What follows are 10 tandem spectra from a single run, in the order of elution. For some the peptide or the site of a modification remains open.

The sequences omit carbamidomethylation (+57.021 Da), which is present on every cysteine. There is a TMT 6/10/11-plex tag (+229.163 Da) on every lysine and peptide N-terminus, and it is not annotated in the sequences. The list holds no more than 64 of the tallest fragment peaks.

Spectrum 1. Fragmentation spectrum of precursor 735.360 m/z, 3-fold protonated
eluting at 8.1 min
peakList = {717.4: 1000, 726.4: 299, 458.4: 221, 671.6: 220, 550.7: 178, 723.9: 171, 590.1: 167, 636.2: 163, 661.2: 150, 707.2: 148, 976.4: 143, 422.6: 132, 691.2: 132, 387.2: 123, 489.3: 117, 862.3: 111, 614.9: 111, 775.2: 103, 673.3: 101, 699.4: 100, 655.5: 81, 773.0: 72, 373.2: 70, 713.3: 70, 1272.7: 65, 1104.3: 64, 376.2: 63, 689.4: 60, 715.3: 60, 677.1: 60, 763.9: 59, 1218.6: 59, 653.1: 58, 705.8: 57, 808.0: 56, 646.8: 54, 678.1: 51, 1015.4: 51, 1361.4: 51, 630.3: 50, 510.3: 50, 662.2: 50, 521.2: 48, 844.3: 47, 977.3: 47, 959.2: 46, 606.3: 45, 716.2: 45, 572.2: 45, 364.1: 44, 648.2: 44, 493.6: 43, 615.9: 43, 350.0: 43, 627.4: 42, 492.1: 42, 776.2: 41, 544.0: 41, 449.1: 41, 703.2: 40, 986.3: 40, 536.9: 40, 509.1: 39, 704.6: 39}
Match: QYN(+0.98)HAAANQNSNATSNIR
Match confidence: 75%
Competing matches: Q(+0.98)YNHAAANQNSNATSNIR, 20%
The site of the modification is ambiguous.
From protein: USP6 N-terminal-like protein (USP6NL, Q92738) | Location: 463-480
Assigned peaks, taking the likeliest candidate: b4++ = 387.2; b5++ = 422.6; b6++ = 458.4; b7++ = 493.6; b2+ = 521.2; b8++ = 550.7; y5-H2O+ = 572.2; y5+ = 590.1; b9++ = 614.9; b3+ = 636.2; y6+ = 661.2; y6+ iso1 = 662.2; b10++ or y13-H2O++ = 671.6; y14-H2O++ or b11-NH3++ = 707.2; b11++ = 715.3; y7+ = 775.2; y7+ iso1 = 776.2; b13++ = 808.0; y8+ = 862.3; y9+ = 976.4; y9+ iso1 = 977.3; b7+ = 986.3; b17++ = 1015.4; y10+ = 1104.3; y11+ = 1218.6

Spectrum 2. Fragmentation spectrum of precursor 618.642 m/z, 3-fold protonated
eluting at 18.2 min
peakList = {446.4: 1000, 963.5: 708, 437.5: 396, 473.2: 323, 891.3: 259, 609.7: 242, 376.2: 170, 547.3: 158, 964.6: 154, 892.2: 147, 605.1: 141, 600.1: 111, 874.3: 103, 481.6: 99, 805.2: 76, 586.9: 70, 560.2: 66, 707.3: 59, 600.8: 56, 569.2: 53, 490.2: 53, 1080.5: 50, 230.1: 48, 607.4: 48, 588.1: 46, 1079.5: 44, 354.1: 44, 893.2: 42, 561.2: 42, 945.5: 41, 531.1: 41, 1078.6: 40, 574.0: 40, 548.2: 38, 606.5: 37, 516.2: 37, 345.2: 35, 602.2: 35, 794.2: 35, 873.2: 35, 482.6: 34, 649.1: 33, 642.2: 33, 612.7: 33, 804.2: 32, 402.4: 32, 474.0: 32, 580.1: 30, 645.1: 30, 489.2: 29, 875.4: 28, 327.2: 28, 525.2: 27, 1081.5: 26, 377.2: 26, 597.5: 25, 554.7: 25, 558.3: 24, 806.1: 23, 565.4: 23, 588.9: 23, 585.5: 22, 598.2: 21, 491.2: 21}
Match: PDEAYSAPSCGNK
Match confidence: 99%
Competing matches: none close
Modifications: only the fixed ones | Bond coverage: 9 of 12 | From protein: Disintegrin and metalloproteinase domain-containing protein 9 (ADAM9, Q13443) | Location: 408-420
Assigned peaks: b1+ = 327.2; y1+ = 376.2; y1+ iso1 = 377.2; b6-H2O++ or y6-H2O++ = 437.5; y6++ = 446.4; y7++ = 481.6; y2+ = 490.2; y2+ iso1 = 491.2; y8++ = 525.2; y3+ = 547.3; y3+ iso1 = 548.2; y4+ = 707.3; y5+ = 794.2; b5+ = 805.2; b5+ iso1 = 806.1; b6-H2O+ or y6-NH3+ = 874.3; y6+ = 891.3; b7+ = 963.5; b7+ iso1 = 964.6

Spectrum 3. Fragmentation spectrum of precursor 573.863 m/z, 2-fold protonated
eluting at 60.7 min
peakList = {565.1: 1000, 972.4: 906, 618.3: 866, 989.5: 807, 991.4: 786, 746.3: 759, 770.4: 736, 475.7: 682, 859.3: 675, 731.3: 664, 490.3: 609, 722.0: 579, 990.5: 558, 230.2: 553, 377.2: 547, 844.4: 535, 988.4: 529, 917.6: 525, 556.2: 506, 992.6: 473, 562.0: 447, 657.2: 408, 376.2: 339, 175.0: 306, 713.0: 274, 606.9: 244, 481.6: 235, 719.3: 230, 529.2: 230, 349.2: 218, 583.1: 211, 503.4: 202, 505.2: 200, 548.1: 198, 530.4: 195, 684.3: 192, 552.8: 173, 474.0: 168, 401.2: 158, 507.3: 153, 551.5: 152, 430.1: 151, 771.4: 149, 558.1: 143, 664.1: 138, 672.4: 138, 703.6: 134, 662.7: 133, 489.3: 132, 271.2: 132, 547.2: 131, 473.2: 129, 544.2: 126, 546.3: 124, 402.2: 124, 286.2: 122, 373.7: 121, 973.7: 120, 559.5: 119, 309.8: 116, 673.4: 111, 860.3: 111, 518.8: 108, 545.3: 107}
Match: FIQQLLR
Match confidence: 65%
Competing matches: FLQILQR, 15%; FLQQLIR, 5%; FLQQLLR, 5%
Assigned peaks, taking the likeliest candidate: y1+ = 175.0; a1+ = 349.2; b1+ = 377.2; y3+ = 401.2; b2+ = 490.3; y4+ = 529.2; prec-H2O++ = 565.1; b3+ = 618.3; y5+ = 657.2; b4+ = 746.3; y6+ = 770.4; y6+ iso1 = 771.4; b5+ = 859.3; b5+ iso1 = 860.3; b6+ = 972.4

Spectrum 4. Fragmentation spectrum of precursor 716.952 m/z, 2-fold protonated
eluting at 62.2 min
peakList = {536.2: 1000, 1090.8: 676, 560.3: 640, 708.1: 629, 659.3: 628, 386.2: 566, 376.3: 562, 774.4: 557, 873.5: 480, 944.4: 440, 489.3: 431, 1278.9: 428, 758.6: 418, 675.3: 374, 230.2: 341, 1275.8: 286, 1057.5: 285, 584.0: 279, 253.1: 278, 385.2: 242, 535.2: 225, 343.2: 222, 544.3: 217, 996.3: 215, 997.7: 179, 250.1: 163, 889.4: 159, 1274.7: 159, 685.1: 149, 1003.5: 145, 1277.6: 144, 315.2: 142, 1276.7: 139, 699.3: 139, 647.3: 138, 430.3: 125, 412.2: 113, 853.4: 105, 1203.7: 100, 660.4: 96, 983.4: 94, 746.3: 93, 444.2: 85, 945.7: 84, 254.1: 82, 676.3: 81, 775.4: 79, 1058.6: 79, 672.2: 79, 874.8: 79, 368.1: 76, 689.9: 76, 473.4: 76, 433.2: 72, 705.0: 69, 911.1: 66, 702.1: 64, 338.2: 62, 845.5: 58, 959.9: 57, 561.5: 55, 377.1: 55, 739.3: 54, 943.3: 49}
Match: ISNMVVALK
Match confidence: 99%
Competing matches: none close
Modifications: only the fixed ones | Bond coverage: 8 of 8
Assigned peaks: a1+ = 315.2; b1+ = 343.2; y1+ = 376.3; y1+ iso1 = 377.1; b2-H2O+ = 412.2; b2+ = 430.3; y2+ = 489.3; b3+ = 544.3; y3+ = 560.3; y3+ iso1 = 561.5; a4+ = 647.3; y4+ = 659.3; y4+ iso1 = 660.4; b4+ = 675.3; b4+ iso1 = 676.3; prec-H2O++ = 708.1; y5+ = 758.6; b5+ = 774.4; b5+ iso1 = 775.4; a6+ = 845.5; b6+ = 873.5; y6+ = 889.4; b7+ = 944.4; y7+ = 1003.5; b8+ = 1057.5; b8+ iso1 = 1058.6; y8+ = 1090.8

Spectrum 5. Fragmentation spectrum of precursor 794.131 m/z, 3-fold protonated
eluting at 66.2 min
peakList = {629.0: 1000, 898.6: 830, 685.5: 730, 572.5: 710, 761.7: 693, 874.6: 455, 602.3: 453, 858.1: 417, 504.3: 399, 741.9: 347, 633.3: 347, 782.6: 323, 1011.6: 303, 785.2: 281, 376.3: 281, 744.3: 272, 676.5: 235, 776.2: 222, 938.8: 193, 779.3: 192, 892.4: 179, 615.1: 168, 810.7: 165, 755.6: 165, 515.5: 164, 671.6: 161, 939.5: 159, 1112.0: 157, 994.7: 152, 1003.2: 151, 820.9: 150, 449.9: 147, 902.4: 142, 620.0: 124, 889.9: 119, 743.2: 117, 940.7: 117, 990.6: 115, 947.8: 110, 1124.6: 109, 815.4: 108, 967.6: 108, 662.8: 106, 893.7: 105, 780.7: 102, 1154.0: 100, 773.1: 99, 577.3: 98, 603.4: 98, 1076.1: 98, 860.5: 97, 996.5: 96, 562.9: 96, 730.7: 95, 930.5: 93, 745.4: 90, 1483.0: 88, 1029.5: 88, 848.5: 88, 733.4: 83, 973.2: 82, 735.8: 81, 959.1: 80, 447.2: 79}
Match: YAITTLHNLLLHQEGAK
Match confidence: 99%
Competing matches: none close
Modifications: only the fixed ones | Bond coverage: 13 of 16 | From protein: Catenin beta-1 (CTNNB1, P35222) | Location: 254-270
Assigned peaks: y1+ = 376.3; y2+ = 447.2; y6++ = 449.9; y3+ = 504.3; b7++ = 515.5; y8++ = 562.9; b8++ = 572.5; b3+ = 577.3; y14+++ = 602.3; b9++ = 629.0; y4+ = 633.3; y10++ or b10-H2O++ = 676.5; b10++ = 685.5; b11++ = 741.9; y5+ = 761.7; b5+ = 779.3; b12++ = 810.7; b13++ = 874.6; b6+ = 892.4; y6+ = 898.6; y14++ = 902.4; b15++ = 967.6; b16++ = 1003.2; y7+ = 1011.6; b7+ = 1029.5; y8+ = 1124.6; b11+ = 1483.0

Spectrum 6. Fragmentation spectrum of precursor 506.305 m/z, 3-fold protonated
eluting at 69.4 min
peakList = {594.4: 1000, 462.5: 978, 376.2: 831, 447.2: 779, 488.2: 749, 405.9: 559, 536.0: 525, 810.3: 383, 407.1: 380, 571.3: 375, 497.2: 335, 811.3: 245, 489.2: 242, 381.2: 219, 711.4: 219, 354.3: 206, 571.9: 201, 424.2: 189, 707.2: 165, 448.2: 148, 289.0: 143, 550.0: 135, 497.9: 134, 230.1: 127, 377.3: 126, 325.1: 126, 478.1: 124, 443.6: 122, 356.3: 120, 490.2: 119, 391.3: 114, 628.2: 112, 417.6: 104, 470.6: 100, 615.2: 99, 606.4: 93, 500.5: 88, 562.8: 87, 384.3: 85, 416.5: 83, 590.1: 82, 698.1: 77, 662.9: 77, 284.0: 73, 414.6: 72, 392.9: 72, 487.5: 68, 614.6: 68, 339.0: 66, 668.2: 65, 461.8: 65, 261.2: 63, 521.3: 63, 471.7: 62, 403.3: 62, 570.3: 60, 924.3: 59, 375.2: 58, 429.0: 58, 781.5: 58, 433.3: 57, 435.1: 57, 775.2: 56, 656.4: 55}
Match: SIAPIVIFASNR
Match confidence: 99%
Competing matches: none close
Modifications: only the fixed ones | Bond coverage: 6 of 11 | From protein: RuvB-like 1 (RUVBL1, Q9Y265) | Location: 322-333
Assigned peaks: y2+ = 289.0; y6++ = 354.3; y3+ = 376.2; y3+ iso1 = 377.3; b6++ = 405.9; y4+ = 447.2; y4+ iso1 = 448.2; b7++ = 462.5; b8++ = 536.0; a4+ = 570.3; b9++ = 571.3; y5+ = 594.4; b10++ = 615.2; b11-H2O++ = 662.9; y6+ = 707.2; b5+ = 711.4; b6+ = 810.3; b6+ iso1 = 811.3

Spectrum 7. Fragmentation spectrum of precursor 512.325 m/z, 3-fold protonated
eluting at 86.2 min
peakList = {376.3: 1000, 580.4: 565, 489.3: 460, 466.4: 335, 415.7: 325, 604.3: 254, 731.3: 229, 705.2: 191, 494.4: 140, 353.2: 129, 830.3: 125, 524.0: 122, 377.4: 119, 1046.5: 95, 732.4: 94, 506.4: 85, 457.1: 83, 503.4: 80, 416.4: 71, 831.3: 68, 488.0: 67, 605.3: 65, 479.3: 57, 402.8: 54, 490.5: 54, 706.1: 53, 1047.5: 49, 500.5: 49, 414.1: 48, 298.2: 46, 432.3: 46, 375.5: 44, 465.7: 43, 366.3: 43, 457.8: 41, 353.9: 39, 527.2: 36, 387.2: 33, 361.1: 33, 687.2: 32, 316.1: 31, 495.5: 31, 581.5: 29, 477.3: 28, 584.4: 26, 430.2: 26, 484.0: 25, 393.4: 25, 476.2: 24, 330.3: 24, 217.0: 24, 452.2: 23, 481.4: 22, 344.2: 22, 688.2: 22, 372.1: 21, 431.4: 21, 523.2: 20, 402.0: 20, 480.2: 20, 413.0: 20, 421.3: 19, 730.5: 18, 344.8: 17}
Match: ALLGFVTDLK
Match confidence: 99%
Competing matches: none close
Modifications: only the fixed ones | Bond coverage: 8 of 9 | From protein: Plasma membrane calcium-transporting ATPase 4 (ATP2B4, P23634) | Location: 538-547
Assigned peaks: y4++ = 353.2; b5++ = 366.3; y1+ = 376.3; y1+ iso1 = 377.4; y5++ = 402.8; b2+ = 414.1; b6++ = 415.7; b7-H2O++ = 457.1; b7++ = 466.4; y6++ = 476.2; y2+ = 489.3; y2+ iso1 = 490.5; prec-H2O+++ = 506.4; b8++ = 524.0; b3+ = 527.2; b9++ = 580.4; b4+ = 584.4; y3+ = 604.3; y3+ iso1 = 605.3; y4+ = 705.2; y4+ iso1 = 706.1; b5+ = 731.3; b5+ iso1 = 732.4; b6+ = 830.3; b6+ iso1 = 831.3; b8+ = 1046.5; b8+ iso1 = 1047.5

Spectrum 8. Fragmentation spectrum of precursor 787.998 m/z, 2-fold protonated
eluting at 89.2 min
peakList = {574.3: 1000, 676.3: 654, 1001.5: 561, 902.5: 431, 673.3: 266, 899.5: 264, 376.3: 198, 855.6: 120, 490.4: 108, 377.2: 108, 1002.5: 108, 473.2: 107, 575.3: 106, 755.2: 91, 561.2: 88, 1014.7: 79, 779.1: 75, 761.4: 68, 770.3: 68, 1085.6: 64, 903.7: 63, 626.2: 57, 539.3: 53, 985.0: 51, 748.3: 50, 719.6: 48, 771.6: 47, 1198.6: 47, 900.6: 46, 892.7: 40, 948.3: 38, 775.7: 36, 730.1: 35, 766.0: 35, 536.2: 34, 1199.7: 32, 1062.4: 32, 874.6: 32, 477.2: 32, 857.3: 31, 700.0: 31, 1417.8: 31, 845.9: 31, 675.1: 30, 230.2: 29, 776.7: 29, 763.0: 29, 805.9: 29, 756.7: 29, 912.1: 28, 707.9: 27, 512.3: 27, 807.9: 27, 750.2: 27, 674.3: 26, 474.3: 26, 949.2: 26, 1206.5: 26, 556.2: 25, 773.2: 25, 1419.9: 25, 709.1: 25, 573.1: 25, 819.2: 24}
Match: FLADLLVPTK
Match confidence: 99%
Competing matches: none close
Modifications: only the fixed ones | Bond coverage: 8 of 9 | From protein: Glutathione S-transferase LANCL1 (LANCL1, O43813) | Location: 382-391
Assigned peaks: y1+ = 376.3; b1+ = 377.2; b2-NH3+ = 473.2; b2-NH3+ iso1 = 474.3; y2+ = 477.2; b2+ = 490.4; y3-H2O+ = 556.2; b3+ = 561.2; y3+ = 574.3; y3+ iso1 = 575.3; y4+ = 673.3; y4+ iso1 = 674.3; b4+ = 676.3; a5+ = 761.4; prec-H2O++ = 779.1; y6+ = 899.5; y6+ iso1 = 900.6; b6+ = 902.5; b6+ iso1 = 903.7; b7+ = 1001.5; b7+ iso1 = 1002.5; y7+ = 1014.7; y8+ = 1085.6; y9+ = 1198.6; b9+ = 1199.7

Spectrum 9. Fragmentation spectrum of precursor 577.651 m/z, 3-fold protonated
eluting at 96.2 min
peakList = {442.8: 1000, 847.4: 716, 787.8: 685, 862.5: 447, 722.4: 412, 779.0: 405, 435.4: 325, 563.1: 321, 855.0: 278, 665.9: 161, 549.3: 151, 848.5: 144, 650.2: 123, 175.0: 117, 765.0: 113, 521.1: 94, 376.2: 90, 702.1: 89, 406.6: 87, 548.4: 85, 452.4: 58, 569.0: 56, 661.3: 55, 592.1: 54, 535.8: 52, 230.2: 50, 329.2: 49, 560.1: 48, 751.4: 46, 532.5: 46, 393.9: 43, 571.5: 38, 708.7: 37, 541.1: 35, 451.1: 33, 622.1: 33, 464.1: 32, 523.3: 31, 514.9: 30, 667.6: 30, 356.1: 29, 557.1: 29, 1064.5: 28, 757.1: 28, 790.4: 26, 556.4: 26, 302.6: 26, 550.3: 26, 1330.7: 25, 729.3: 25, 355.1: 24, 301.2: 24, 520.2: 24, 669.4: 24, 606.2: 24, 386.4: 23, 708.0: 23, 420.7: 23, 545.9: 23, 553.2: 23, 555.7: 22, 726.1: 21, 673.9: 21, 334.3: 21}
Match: VGYTPDWIFLLR + a sodium ion in place of a proton (+21.982 Da) (site open)
Match confidence: 90%
Competing matches: none close
Assigned peaks: y1+ = 175.0; a1+ = 301.2; b1+ = 329.2; b6++ = 442.8; a3+ = 521.1; b7++ = 535.8; y8++ = 541.1; y4+ = 548.4; b3+ = 549.3; b3+ iso1 = 550.3; b4+ = 650.2; y5+ = 661.3; b9++ = 665.9; y11++ = 702.1; b10++ = 722.4; b5-H2O+ = 729.3; b11++ = 779.0; y6+ = 847.4; y6+ iso1 = 848.5; y8-NH3+ = 1064.5; b9+ = 1330.7

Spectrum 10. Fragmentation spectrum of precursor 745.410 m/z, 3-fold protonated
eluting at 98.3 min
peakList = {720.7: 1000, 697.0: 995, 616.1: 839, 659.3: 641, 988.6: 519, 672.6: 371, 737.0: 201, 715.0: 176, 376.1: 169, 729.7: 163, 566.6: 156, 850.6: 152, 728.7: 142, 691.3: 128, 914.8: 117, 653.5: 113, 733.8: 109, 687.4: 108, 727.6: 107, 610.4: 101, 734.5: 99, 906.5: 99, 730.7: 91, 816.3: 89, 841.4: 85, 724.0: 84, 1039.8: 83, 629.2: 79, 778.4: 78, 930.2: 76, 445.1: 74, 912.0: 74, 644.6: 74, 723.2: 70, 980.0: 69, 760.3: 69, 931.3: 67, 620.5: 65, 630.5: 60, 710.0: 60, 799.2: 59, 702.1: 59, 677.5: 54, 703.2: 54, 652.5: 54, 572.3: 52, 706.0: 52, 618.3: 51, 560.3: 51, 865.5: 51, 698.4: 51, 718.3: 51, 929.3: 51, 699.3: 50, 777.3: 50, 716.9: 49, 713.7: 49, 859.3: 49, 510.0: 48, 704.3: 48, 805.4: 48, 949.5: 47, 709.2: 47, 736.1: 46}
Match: TNIAFLQNVLNNQQFLAG
Match confidence: 60%
Competing matches: none close
Assigned peaks: b9++ = 616.1; b10++ = 672.6; b11++ = 729.7; y7+ = 777.3; b13-H2O++ = 841.4; b13++ = 850.6; b14++ = 914.8

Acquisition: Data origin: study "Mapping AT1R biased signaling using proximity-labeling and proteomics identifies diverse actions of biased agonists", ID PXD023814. Biological source: Homo sapiens. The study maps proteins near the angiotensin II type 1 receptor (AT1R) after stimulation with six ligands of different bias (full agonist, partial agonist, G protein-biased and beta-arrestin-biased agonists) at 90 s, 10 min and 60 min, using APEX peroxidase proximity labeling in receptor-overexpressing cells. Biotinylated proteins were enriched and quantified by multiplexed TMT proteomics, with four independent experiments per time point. Protease: trypsin. Precursors were fragmented using CID. MS2 resolution: low (0.5 m/z tolerance).